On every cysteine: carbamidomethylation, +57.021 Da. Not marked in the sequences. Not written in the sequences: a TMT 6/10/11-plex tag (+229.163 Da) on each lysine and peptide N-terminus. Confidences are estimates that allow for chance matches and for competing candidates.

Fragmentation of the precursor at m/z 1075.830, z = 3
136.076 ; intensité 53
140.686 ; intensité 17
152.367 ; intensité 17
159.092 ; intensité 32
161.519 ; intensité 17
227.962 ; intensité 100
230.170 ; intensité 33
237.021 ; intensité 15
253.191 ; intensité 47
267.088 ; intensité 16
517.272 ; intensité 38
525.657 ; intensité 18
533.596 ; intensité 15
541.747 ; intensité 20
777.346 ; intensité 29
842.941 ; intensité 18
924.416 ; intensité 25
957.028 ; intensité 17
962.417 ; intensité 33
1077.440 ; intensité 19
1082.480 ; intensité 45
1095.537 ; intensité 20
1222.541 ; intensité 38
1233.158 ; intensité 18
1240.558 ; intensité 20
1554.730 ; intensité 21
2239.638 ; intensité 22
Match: EDSTDFTGWTYLLQYVDNESDAEAAR
How sure: about even
Other possibilities: none
Marked peaks: 136.076 imm. Y, 159.092 imm. W, 230.170 intact tag, 517.272 y5, 777.346 b5, 924.416 b6, 962.417 y9, 1077.440 y10, 1082.480 b8

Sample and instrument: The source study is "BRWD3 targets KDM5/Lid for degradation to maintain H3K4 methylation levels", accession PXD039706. Organism(s): Drosophila melanogaster. 18-24 h embryos lysed in NP40 buffer; anti-HA magnetic bead IP; methanol/chloroform precipitation, trypsin digestion, TMT10plex labelling, pooled; MudPIT (C18/SCX) nanoLC-MS/MS with data-dependent HCD on Orbitrap. Experimental condition: material: embryos; time: 18-24 h after egg laying; extract: anti-HA immunoprecipitation; mixed conditions: BRWD3-HA IP and Oregon-R control IP, 3 replicates each. Digestion: trypsin. The instrument in this experiment was Orbitrap Fusion; ions were fragmented by HCD.